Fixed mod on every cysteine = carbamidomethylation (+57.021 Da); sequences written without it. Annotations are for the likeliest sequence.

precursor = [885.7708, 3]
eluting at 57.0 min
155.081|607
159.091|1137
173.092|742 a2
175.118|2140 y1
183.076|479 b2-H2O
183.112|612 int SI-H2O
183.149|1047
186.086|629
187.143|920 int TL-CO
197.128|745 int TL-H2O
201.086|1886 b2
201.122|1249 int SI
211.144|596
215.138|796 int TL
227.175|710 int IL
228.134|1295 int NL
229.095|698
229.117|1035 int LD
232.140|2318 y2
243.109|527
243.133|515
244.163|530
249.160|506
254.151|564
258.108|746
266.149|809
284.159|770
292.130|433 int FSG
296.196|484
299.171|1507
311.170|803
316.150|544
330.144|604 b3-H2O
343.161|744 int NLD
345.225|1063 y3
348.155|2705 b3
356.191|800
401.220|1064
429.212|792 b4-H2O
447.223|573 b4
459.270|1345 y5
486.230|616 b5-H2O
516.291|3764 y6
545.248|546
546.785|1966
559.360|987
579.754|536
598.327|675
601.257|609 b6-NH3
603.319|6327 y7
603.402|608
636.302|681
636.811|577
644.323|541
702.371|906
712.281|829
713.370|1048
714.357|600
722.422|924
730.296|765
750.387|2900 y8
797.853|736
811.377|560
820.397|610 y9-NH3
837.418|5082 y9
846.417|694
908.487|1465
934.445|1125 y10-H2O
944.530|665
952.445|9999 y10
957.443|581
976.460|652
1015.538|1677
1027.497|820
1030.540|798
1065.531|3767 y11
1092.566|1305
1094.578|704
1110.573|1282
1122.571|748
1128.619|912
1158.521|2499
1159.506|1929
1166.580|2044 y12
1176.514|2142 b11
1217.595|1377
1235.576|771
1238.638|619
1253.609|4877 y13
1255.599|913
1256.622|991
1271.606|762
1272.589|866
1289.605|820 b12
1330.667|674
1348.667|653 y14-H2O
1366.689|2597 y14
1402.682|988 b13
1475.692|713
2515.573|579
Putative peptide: EAFVGNLDENSILSTLDSFSGGGIGR (0.99)
Mods: none
Chemical formula: C114H179N31O42
Precursor mass error: +3.1 ppm
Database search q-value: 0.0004
Observed mass: 2654.291 Da
Order not shown by the fragments: E1-A2, G5-S11
Probably co-isolated: SEVSQLIAELAAAAAAEK (2+, m/z 886.48): b3 316.15, b6 644.32, y11 1015.54, y12 1128.62

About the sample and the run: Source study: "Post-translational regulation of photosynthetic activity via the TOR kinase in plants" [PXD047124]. Species: Nicotiana benthamiana. Experimental condition: material: leaf; treatment: biotin labelling; time: 2 h; extract: streptavidin enrichment of biotinylated proteins. Peptides were produced with trypsin as the protease. The fragmentation method was HCD, and the measurements were made on Q Exactive.